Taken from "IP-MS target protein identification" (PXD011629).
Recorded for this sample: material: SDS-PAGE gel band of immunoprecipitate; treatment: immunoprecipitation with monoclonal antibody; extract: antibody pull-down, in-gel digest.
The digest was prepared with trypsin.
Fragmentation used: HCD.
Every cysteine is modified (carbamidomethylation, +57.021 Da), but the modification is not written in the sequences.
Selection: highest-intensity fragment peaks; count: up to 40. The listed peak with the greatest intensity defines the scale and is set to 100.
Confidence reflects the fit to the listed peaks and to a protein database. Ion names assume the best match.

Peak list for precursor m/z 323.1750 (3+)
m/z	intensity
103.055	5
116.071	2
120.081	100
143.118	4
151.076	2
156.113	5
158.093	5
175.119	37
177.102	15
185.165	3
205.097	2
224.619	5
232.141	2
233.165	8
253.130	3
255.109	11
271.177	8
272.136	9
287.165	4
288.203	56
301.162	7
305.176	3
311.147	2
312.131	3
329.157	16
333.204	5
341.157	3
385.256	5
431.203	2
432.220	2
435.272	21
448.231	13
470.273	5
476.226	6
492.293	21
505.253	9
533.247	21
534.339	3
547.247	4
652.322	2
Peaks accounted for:
120.081,F immonium
158.093,y1-NH3
175.119,y1
177.102,internal GF-CO
205.097,internal GF
255.109,b2-NH3
271.177,y2-NH3
272.136,b2
288.203,y2
301.162,a3
311.147,b3-H2O
312.131,b3-NH3
329.157,b3
435.272,y3
448.231,a4
476.226,b4
492.293,y4
505.253,a5
533.247,b5
Candidate: DRGFGFIR
Estimated confidence: almost certain
Calculated mass: 966.5035 Da; Precursor error: -0.4 ppm; Matched intensity: 82%; Precursor neutral mass: 966.503 Da; Residues whose order the peaks leave open: D1-R2